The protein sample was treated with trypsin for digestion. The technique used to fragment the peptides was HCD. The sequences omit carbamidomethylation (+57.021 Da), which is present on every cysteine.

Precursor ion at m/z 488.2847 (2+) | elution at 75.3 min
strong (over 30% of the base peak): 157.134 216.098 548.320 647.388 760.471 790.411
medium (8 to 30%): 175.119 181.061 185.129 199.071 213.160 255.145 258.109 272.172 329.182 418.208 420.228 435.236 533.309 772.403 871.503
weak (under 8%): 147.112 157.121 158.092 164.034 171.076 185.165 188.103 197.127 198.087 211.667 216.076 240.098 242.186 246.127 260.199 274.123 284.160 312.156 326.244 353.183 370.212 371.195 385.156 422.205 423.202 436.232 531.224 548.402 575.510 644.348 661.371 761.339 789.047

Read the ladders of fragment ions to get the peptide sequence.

Given a precursor m/z of 488.2847 and a charge of 2+, the neutral mass equals 974.555 Da.

Series: y; read from: C-terminus; start: water plus a proton (19.018):
y1 175.119: +156.101 = R
y2 272.172: +97.053 = P
y3 435.236: +163.064 = Y
y4 548.320: +113.084 = L/I
y5 647.388: +99.068 = V
y6 760.471: +113.083 = L/I
End of the y ladder to MH+: 215.09 = possibly N + T, or Q + S

b series, reading in from the N-terminus, initial value a proton (1.007):
b2 216.098: +215.091 = possibly N + T, or Q + S
b3 329.182: +113.084 = L/I

Together the steps give [gap 215.091]LVLYPR, with each open stretch written as its mass. L is written for L/I.

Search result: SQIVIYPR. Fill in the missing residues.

215.091: SQ, 215.091 by calculation
Peptide mass: 974.555 Da (calculated).

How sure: 99%
Labelled peaks: y1 = 175.119 | y2 = 272.172 | y3 = 435.236 | y4 = 548.320 | y5 = 647.388 | y6 = 760.471 | b2 = 216.098 | b3 = 329.182 | y1-NH3 = 158.092 | y2-NH3 = 255.145 | y3-NH3 = 418.208 | y7-NH3 = 871.503 | b2-H2O = 198.087 | b2-NH3 = 199.071 | b3-NH3 = 312.156 | a2 = 188.103 | internal-IV-CO = 185.165 | internal-IV = 213.160 | internal-IVI = 326.244
Likely co-fragmented peptide: AIEQLCLK, charge 2, m/z 487.77; its peaks: y1 = 147.112 | b2 = 185.129 | y2 = 260.199 | y3 = 420.228 | y4 = 533.309 | y5 = 661.371 | y6 = 790.411